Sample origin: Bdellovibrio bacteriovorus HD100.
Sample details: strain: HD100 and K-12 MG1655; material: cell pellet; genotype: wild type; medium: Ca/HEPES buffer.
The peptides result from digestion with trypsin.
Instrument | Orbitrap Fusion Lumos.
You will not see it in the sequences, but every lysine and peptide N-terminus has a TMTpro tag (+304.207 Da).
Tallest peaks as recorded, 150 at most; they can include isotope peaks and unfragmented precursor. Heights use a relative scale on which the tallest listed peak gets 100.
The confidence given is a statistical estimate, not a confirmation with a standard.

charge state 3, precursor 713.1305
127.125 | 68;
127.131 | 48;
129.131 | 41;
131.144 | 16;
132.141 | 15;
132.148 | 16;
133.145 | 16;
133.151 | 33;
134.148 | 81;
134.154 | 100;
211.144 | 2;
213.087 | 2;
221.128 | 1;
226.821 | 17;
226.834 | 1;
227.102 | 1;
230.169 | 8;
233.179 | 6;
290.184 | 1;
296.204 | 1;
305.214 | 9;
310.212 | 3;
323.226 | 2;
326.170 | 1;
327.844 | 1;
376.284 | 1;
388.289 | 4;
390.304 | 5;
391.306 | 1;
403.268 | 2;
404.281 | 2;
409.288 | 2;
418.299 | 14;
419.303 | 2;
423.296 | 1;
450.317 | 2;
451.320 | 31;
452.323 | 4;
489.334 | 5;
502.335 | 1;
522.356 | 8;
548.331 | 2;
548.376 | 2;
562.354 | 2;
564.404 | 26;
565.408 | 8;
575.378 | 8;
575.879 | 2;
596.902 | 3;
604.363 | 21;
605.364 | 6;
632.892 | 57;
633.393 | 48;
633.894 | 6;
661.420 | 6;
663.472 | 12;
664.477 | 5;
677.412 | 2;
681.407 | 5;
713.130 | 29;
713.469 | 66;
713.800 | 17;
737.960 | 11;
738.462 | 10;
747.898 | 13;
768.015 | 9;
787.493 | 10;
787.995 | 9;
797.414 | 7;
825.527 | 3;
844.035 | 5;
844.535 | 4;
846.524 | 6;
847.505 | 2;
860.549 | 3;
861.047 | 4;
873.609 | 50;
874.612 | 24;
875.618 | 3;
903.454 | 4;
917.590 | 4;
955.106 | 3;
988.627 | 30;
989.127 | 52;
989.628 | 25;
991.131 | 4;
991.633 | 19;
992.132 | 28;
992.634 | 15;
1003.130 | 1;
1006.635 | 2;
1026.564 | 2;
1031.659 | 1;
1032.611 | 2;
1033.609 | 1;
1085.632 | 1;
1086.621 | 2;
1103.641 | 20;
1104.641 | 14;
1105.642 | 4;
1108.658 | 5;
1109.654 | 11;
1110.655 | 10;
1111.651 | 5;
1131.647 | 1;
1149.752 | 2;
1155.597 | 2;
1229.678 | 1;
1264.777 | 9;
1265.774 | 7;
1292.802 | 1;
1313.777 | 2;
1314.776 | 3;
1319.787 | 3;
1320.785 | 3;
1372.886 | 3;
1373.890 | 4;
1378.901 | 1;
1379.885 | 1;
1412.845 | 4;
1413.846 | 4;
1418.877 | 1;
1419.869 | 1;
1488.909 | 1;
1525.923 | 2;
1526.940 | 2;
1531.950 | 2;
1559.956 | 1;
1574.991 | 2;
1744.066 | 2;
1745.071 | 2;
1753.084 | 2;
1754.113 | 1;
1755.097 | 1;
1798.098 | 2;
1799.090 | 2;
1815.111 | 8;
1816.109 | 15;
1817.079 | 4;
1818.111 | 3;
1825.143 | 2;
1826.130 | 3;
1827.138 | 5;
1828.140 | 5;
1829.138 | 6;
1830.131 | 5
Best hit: LADLKDPLVLK
Confidence: 99%
PTMs: only the fixed ones
Monoisotopic mass: 2136.3704 Da
Mass error: -0.3 ppm
Explained intensity: 66%
Cleavages seen: 8 of 10
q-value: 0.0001
Protein match: Single-stranded-DNA-specific exonuclease RecJ (recJ, Q6MKZ4)
Protein's organism: Bdellovibrio bacteriovorus
Observed mass: 2136.370 Da
Residues the ladder does not order: L4-K5, P7-L8
Ions assigned: 134.154 tag reporter, 134.148 tag reporter, 127.125 tag reporter, 713.469 p+++ 13C, 632.892 b(6)++, 873.609 y(5), 127.131 tag reporter, 633.393 b(6)++ 13C, 129.131 tag reporter, 133.151 tag reporter, 451.320 y(1), 713.130 p+++, 564.404 y(2), 874.612 y(5) 13C, 604.363 b(3), 713.800 p+++ 13C2, 133.145 tag reporter, 132.148 tag reporter, 131.144 tag reporter, 132.141 tag reporter, 418.299 b(1), 663.472 y(3), 737.960 b(8)++, 738.462 b(8)++ 13C, 787.493 b(9)++, 787.995 b(9)++ 13C, 305.214 intact tag, 1264.777 b(6), 575.378 b(5)++, 565.408 y(2) 13C, 1265.774 b(6) 13C, 633.894 b(6)++ 13C2, 661.420 internal DLK, 605.364 b(3) 13C, 844.035 b(10)++, 664.477 y(3) 13C, 489.334 b(2), 390.304 a(1), 844.535 b(10)++ 13C, 452.323 y(1) 13C, 861.047 y(10)++ 13C, 860.549 y(10)++, 310.212 internal PLV, 875.618 y(5) 13C2, 211.144 internal PL, 575.879 b(5)++ 13C, 213.087 internal DP, 419.303 b(1) 13C, 1149.752 b(5), 326.170 internal DPL, 391.306 a(1) 13C, 423.296 internal PLVL